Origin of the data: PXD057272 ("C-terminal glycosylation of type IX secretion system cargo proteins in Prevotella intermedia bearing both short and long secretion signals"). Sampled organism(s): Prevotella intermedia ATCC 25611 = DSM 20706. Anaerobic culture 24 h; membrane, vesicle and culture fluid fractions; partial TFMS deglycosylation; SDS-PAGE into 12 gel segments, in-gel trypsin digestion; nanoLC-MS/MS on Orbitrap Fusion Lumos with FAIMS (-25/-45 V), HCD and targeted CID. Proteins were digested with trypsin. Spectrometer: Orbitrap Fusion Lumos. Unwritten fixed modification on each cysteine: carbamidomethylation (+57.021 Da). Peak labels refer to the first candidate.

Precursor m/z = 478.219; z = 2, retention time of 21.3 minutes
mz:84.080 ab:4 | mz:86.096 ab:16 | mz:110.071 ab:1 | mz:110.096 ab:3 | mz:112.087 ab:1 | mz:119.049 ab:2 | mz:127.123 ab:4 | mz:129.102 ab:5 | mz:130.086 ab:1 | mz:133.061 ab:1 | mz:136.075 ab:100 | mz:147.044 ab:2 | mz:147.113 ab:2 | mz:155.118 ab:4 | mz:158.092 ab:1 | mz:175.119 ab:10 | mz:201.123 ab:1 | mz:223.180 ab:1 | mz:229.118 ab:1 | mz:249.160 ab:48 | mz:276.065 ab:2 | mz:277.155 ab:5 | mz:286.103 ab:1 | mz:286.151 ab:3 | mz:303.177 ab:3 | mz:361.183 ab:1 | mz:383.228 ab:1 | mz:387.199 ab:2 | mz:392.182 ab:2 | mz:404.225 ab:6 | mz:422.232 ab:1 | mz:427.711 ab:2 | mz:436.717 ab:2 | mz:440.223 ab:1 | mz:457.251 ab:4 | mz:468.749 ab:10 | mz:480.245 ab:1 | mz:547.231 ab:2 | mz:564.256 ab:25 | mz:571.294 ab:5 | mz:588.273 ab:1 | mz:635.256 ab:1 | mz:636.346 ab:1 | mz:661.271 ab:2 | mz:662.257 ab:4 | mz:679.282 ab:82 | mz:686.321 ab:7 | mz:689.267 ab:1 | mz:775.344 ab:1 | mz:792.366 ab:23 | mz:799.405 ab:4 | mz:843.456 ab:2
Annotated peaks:
175.119 y1 +R
303.177 y2 +Q
404.225 y3 +T
564.256 y4 +C
679.282 y5 +D
792.366 y6 +L
277.155 b2 +YL
392.182 b3 +D
158.092 y1-NH3
286.151 y2-NH3
387.199 y3-NH3
547.231 y4-NH3
661.271 y5-H2O
662.257 y5-NH3
775.344 y6-NH3
635.256 b5-H2O
249.160 a2
201.123 internal LD-CO
229.118 internal LD
276.065 internal DC
86.096 imm. L/I
112.087 imm. R-NH3
136.075 imm. Y
Match: YLDCTQR
Reliability: secure
Other contenders: none found
Modified residues: only the fixed ones
Elemental formula: C39H62N12O14S
Monoisotopic mass: 954.4229 Da
Intensity explained: 81%
Cleavages seen: 6 of 6
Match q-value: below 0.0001
Measured neutral mass: 954.423 Da